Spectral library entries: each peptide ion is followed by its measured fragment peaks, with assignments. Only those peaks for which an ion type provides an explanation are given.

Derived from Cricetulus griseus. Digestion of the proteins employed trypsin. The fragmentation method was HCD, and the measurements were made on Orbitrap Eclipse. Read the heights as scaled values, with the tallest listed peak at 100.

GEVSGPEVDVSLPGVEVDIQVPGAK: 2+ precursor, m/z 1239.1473
226.119 : 6 [int PGA]; 275.171 : 4 [y(3)]; 371.156 : 5 [int SGPE]; 372.223 : 54 [y(4)]; 383.191 : 5 [int GPEV]
441.199 : 8 [int PEVD]; 471.294 : 4 [y(5)]; 582.327 : 5 [y(6)-NH3]; 597.292 : 7 [int PGVEVD]; 599.347 : 7 [y(6)]
638.272 : 6 [b(7)-H2O]; 656.294 : 5 [b(7)]; 712.435 : 7 [y(7)]; 737.352 : 5 [b(8)-H2O]; 755.358 : 13 [b(8)]
827.461 : 7 [y(8)]; 852.367 : 4 [b(9)-H2O]; 870.382 : 12 [b(9)]; 926.545 : 5 [y(9)]; 1038.477 : 6 [b(11)-H2O]
1055.570 : 9 [y(10)]; 1151.565 : 12 [b(12)-H2O]; 1169.579 : 8 [b(12)]; 1211.669 : 5 [y(12)]; 1308.712 : 100 [y(13)]
1421.785 : 14 [y(14)]; 1508.827 : 23 [y(15)]; 1607.891 : 6 [y(16)]; 1722.939 : 23 [y(17)]; 1821.969 : 5 [y(18)]
Estimated confidence: strong, 90%

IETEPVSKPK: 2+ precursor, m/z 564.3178
129.102 : 76 [y(1)-H2O]; 130.086 : 31 [y(1)-NH3]; 147.112 : 100 [y(1)]; 215.138 : 46 [a(2)]; 243.134 : 46 [b(2)]
244.165 : 10 [y(2)]; 328.150 : 14 [int TEP]; 328.210 : 28 [y(6)²⁺]; 344.179 : 13 [b(3)]; 412.253 : 19 [int PVSK]
455.217 : 9 [b(4)-H2O]; 498.773 : 12 [y(9)-H2O²⁺]; 655.411 : 91 [y(6)]; 885.499 : 58 [y(8)]; 1014.539 : 11 [y(9)]
Estimated confidence: very strong, 99%

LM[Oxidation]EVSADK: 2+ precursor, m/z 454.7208
102.055 : 6 [immonium E]; 104.052 : 4 [immonium M]; 129.102 : 100 [y(1)-H2O]; 130.086 : 11 [y(1)-NH3]; 147.113 : 20 [y(1)]
197.128 : 9 [b(2)-CH4SO]; 244.130 : 6 [y(2)-H2O]; 261.126 : 9 [b(2)]; 262.141 : 7 [y(2)]; 333.176 : 4 [y(3)]
366.183 : 6 [y(7)-CH4SO²⁺]; 398.180 : 4 [y(7)²⁺]; 420.209 : 12 [y(4)]; 422.720 : 15 [prec-CH4SO²⁺]; 519.277 : 9 [y(5)]
630.313 : 7 [y(6)-H2O]; 648.317 : 28 [y(6)]; 731.354 : 10 [y(7)-CH4SO]; 795.350 : 14 [y(7)]
Estimated confidence: very strong, 99%

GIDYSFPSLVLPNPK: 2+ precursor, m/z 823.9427
171.112 : 7 [b(2)]; 244.165 : 9 [y(2)]; 286.139 : 20 [b(3)]; 348.118 : 7 [int DYS-H2O]; 366.126 : 5 [int DYS]
397.246 : 5 [int PSLV]; 455.260 : 41 [y(4)]; 482.797 : 8 [y(9)²⁺]; 510.327 : 5 [int PSLVL]; 568.343 : 14 [y(5)]
667.412 : 6 [y(6)]; 867.526 : 4 [y(8)]; 964.580 : 100 [y(9)]; 1111.650 : 20 [y(10)]; 1198.689 : 16 [y(11)]
Estimated confidence: very strong, 99%